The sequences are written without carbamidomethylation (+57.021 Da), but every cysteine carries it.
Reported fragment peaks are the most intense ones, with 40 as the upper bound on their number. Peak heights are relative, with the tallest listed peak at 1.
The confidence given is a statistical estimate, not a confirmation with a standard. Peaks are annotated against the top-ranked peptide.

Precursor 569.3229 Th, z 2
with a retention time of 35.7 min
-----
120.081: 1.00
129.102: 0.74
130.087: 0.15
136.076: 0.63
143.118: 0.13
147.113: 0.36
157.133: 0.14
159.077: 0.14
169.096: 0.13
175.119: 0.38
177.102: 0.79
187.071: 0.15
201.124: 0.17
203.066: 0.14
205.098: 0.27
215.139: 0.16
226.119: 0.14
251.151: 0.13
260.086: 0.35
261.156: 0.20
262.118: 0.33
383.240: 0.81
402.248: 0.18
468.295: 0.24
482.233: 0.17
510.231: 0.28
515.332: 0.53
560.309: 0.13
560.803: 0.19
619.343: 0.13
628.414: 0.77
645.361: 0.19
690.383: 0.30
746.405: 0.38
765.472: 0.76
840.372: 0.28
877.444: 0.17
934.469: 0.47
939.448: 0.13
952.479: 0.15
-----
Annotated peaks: y(1) = 175.119, y(3) = 402.248, y(4) = 515.332, y(5) = 628.414, y(6) = 765.472, y(6) 2+ = 383.240, y(8) 2+ = 468.295, b(2) = 203.066, b(3) = 260.086, b(5) = 510.231, a(5) = 482.233
Putative peptide: SDGIHIINLR [confident, 99%]
Modifications: none
Theoretical neutral mass: 1136.6302 Da
Precursor error: +0.9 ppm
Explained intensity: 36%
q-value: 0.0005
Neutral mass: 1136.631 Da

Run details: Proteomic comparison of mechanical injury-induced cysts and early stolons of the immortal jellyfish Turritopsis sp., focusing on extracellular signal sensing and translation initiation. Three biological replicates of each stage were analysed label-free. Sample details: organism: Turritopsis sp; material: cyst; treatment: mechanical injury. Peptides were generated by digestion with trypsin. Tandem mass spectra were obtained on LTQ Orbitrap by means of HCD fragmentation.